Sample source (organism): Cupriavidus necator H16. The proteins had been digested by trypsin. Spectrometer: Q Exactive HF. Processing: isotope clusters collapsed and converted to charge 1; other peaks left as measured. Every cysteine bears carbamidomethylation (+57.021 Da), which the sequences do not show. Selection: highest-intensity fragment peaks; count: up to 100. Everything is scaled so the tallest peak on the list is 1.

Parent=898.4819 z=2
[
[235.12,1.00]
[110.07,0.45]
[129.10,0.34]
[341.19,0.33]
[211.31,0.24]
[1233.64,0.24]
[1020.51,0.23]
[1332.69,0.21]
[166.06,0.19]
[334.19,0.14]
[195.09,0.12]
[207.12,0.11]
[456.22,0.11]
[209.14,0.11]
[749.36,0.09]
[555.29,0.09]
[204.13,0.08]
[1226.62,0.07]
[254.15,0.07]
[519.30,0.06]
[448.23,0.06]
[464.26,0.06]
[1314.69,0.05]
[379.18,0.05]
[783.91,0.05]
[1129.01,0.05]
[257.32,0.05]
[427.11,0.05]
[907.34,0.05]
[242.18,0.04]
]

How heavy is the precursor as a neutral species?
The value is 1794.949 Da, the product of (m/z − 1.00728) and 2.

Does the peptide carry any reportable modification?
No modifications to list.

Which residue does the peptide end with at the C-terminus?
That is lysine (K).

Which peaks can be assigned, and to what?
110.07 [imm H], 129.10 [y_1-H2O], 195.09 [int(GH)], 204.13 [y_2], 207.12 [int(PH-CO)], 235.12 [int(PH)], 334.19 [int(PHV)], 341.19 [y_3], 448.23 [int(PHVN)], 456.22 [y_4], 464.26 [b_4], 555.29 [y_5], 749.36 [y_7], 783.91 [y_15^2], 1020.51 [y_10], 1233.64 [y_12], 1314.69 [y_13-H2O], 1332.69 [y_13]

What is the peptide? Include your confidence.
TKPHVNVGTIGHVDHGK (almost certain, 99%)

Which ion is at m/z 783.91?
The ion observed at m/z 783.91 is y_15^2. It represents the last 15 residues (PHVNVGTIGHVDHGK), charge 2+.

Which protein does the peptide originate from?
Elongation factor Tu (tuf1, Q0K5Z9), residues 9 to 25.